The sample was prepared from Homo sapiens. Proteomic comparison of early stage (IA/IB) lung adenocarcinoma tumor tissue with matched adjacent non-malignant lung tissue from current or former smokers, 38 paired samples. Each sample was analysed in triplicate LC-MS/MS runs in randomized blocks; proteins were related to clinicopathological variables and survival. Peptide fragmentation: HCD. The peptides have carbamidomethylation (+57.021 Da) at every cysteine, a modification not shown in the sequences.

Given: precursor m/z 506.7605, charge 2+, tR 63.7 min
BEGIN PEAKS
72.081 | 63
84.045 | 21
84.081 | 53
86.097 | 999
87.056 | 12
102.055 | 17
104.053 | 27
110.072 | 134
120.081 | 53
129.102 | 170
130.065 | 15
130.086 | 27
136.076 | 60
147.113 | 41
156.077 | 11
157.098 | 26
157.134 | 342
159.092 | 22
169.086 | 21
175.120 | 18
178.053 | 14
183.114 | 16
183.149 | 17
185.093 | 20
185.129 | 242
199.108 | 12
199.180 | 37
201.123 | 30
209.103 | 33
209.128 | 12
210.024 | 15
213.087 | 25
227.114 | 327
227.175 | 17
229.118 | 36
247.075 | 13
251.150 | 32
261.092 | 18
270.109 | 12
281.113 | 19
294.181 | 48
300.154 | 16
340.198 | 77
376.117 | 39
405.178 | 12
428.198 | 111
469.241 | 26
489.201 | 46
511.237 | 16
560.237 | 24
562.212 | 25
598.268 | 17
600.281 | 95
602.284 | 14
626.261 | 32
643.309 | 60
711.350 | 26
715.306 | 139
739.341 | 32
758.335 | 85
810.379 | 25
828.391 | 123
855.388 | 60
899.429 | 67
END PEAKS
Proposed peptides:
1. LALDMEIHA	99%
Modifications: none
Molecular formula: C44H73N11O14S
Calculated mass: 1011.5059 Da
Mass error: +0.5 ppm
Matched intensity: 69%
Bond coverage: 7 of 8
Protein match: Prelamin-A/C (LMNA, P02545)
Location: 367-375
Organism: Homo sapiens
Observed mass: 1011.506 Da
Matched peaks:
  84.045 imm(E-H2O)
  86.097 imm(L/I)
  102.055 imm(E)
  104.053 imm(M)
  110.072 imm(H)
  157.134 a2
  185.129 b2
  201.123 internal LD-CO
  209.103 y2-H2O
  227.114 y2
  229.118 internal LD
  247.075 internal DM
  251.150 internal IH
  261.092 internal ME
  300.154 internal ALD
  340.198 y3
  376.117 internal DME
  469.241 y4
  489.201 internal LDME
  511.237 internal MEIH
  600.281 y5
  715.306 y6
  810.379 y7-H2O
  828.391 y7
  899.429 y8